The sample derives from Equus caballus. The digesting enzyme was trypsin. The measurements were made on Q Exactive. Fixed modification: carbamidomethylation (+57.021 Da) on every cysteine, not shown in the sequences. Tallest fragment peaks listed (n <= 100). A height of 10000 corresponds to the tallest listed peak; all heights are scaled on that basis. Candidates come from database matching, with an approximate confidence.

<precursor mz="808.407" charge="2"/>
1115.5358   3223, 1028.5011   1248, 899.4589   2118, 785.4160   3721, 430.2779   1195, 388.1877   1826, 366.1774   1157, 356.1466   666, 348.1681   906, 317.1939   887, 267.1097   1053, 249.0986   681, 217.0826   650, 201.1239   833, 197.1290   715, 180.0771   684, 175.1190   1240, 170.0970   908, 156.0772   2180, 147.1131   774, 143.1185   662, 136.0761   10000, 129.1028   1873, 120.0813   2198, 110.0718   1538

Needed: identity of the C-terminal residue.
Arginine, i.e. R.

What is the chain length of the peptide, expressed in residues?
14 residues.

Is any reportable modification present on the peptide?
Yes, this peptide carries cyclisation to pyroglutamate on the N-terminus.

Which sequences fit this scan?
[-17.0265]-QIYLSENPEEIAAR, very strong, 99%

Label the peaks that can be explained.
m/z 136.08: immonium Y
m/z 785.42: y7+
m/z 1115.54: y10+
m/z 899.46: y8+
m/z 388.19: b3+
m/z 1028.50: y9+
m/z 175.12: y1+
m/z 430.28: y4+
m/z 317.19: y3+
m/z 201.12: internal LS
m/z 197.13: a2+
m/z 356.15: internal PEE
m/z 217.08: internal SE

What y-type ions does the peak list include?
y1, y3, y4, y7, y8, y9 and y10.

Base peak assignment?
The ion at m/z 136.0761 is immonium Y, corresponding to the immonium ion of tyrosine.

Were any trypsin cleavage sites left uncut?
Count: 0.

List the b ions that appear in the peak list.
b3.